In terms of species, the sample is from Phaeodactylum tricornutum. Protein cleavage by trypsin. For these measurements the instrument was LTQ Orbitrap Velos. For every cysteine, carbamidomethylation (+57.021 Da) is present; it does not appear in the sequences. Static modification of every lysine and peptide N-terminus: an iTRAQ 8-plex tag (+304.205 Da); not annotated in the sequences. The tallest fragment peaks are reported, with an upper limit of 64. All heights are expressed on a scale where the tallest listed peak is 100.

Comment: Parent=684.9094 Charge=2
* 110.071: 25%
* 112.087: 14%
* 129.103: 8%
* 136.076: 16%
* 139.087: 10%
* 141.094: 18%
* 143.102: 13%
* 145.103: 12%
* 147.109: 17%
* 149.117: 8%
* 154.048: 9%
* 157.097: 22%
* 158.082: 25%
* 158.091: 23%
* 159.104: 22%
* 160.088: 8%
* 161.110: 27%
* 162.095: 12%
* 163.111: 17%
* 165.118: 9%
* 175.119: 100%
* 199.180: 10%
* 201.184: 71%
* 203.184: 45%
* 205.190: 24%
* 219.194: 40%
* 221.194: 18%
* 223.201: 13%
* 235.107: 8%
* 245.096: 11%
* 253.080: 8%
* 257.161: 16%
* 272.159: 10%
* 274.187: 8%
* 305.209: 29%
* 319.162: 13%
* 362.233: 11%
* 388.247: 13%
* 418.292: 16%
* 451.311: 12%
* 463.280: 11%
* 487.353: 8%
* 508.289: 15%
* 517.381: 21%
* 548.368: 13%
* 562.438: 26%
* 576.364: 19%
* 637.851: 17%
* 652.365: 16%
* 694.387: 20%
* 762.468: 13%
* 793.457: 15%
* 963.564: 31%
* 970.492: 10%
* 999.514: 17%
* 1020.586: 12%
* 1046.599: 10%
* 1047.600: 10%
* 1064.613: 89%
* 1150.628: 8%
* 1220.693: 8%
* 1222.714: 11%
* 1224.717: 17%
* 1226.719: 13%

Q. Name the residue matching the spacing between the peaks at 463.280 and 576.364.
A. Spacing 113.084 -> leucine or isoleucine (L/I), residue mass 113.084.

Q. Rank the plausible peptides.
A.
* TGLVSVSFVR, 0.99

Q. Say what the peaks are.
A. immonium R-NH3 (112.087), y1-NH3 (158.091), y1 (175.119), y2-NH3 (257.161), y2 (274.187), b2 (463.280), y4 (508.289), a3 (548.368), b3 (576.364), y6 (694.387), b5 (762.468), y7 (793.457), y9 (963.564)

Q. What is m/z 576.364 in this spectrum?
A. The peak at m/z 576.364 is assigned to b3, which represents the first 3 residues (TGL), charge 1+.

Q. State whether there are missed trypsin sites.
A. Missed cleavages: none.

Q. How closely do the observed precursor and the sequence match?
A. The m/z calculates to 684.9113, so the error is -2.7 ppm.

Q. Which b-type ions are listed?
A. b2, b3 and b5.